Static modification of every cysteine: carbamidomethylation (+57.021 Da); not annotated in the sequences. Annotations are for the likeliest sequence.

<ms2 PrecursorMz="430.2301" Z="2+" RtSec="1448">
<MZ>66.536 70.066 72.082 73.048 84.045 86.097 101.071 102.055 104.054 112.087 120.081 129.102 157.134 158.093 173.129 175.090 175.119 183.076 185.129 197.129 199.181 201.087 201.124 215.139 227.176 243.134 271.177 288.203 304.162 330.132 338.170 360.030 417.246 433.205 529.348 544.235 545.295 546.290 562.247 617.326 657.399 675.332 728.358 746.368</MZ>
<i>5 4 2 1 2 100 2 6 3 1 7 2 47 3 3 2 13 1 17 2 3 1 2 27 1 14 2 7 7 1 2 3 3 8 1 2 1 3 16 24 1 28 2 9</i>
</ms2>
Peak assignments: 84.045 [imm E-H2O], 86.097 [imm L/I], 102.055 [imm E], 112.087 [imm R-NH3], 158.093 [y_1-NH3], 175.119 [y_1], 183.076 [EA-H2O internal], 201.087 [EA internal], 215.139 [a_2], 243.134 [b_2], 271.177 [y_2-NH3], 288.203 [y_2], 330.132 [EAE internal], 417.246 [y_3], 546.290 [y_4], 617.326 [y_5], 728.358 [y_6-H2O], 746.368 [y_6]
Assignment: LEAEELR (almost certain)
Explained intensity: 56%; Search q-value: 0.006; Protein match: Uncharacterized protein (Pden_0427, A1AZ47); Position in protein: 81-87; Neutral mass: 858.446 Da; Stretches of unproven order: none

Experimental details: Sample origin: Paracoccus denitrificans PD1222. The sample: strain: PD1222; material: cells; time: mid-exponential phase; extract: SDS lysate, tryptic peptides (SP3). The digesting enzyme was trypsin. Instrument used: Q Exactive.